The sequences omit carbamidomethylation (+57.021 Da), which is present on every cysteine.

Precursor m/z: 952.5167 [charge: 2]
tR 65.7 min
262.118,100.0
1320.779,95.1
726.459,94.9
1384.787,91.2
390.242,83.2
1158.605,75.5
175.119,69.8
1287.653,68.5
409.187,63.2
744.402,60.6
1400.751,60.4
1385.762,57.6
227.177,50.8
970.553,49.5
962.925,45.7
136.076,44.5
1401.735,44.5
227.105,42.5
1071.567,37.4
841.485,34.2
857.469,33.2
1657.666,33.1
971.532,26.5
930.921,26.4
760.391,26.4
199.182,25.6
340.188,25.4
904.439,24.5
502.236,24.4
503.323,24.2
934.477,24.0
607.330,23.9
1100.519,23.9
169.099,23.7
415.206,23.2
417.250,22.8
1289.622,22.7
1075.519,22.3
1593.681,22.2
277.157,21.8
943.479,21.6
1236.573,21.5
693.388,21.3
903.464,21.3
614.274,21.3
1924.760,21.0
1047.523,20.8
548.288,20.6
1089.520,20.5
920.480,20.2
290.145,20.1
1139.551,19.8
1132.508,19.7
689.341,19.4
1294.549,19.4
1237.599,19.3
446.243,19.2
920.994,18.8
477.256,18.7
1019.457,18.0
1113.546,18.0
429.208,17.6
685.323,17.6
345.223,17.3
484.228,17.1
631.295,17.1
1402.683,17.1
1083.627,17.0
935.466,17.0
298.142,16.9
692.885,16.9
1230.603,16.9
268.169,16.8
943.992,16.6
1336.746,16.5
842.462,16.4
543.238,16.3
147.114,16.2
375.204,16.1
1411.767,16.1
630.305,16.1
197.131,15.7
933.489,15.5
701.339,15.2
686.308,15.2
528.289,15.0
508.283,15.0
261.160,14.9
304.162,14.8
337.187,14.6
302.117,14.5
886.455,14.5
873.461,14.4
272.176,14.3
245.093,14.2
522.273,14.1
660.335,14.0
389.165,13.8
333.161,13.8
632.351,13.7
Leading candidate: ITM[+15.9949]SAPGM[+15.9949]ILLPVIMER - good, 90%
PTMs: oxidation on M3 and oxidation on M8
Error: +10.9 ppm
Explained intensity: 13%
Protein: Sideroflexin-2 (SFXN2, Q96NB2)
Protein's organism: Homo sapiens
Observed mass: 1903.019 Da
Order taken from the database: I1-A5, P6-L10, P12-V13, I14-M15
Annotation: y(1) at 175.119, b(2)-H2O at 197.131, y(2) at 304.162, b(5)-H2O at 502.236, y(4) at 548.288, y(12)^2+ at 692.885, y(12)^2+ isotope at 693.388, y(6) at 744.402, precursor-NH3^2+ at 943.992, b(10) at 1047.523, y(12)-CH4SO at 1320.779

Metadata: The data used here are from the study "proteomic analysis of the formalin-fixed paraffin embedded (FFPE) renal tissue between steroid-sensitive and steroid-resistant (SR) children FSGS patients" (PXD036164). Material from Homo sapiens was analysed. Sample details: material: kidney biopsy, formalin-fixed paraffin-embedded; clinical group: focal segmental glomerulosclerosis (children). The sample was digested using trypsin. Run on Q Exactive HF, fragmented with HCD.